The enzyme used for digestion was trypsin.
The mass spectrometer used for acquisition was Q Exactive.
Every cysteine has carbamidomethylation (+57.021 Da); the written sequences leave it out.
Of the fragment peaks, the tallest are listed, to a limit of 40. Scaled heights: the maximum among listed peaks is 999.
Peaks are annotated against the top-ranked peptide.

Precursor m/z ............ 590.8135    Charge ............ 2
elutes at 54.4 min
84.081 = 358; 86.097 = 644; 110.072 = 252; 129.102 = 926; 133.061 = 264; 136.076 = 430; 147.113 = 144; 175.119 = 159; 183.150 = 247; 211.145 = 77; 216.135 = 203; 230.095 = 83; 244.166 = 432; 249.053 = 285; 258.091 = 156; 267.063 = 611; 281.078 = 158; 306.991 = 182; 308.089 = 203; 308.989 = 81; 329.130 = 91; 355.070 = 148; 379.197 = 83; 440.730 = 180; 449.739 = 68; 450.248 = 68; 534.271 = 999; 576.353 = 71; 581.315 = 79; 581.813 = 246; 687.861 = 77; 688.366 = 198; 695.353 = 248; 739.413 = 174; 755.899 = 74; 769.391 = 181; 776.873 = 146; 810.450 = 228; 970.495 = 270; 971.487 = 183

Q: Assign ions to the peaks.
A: 534.271 (y9²⁺), 129.102 (y1-H2O), 86.097 (imm. L/I), 244.166 (y2), 136.076 (imm. Y), 84.081 (imm. K-NH3), 970.495 (y8), 183.150 (a2), 581.813 (precursor-H2O²⁺), 810.450 (y7), 739.413 (y6), 258.091 (int(PC)), 147.113 (y1), 329.130 (int(PCA)), 230.095 (int(PC-CO)), 211.145 (b2), 576.353 (y5)

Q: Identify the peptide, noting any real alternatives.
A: LPCAYFGKPK, probability 0.99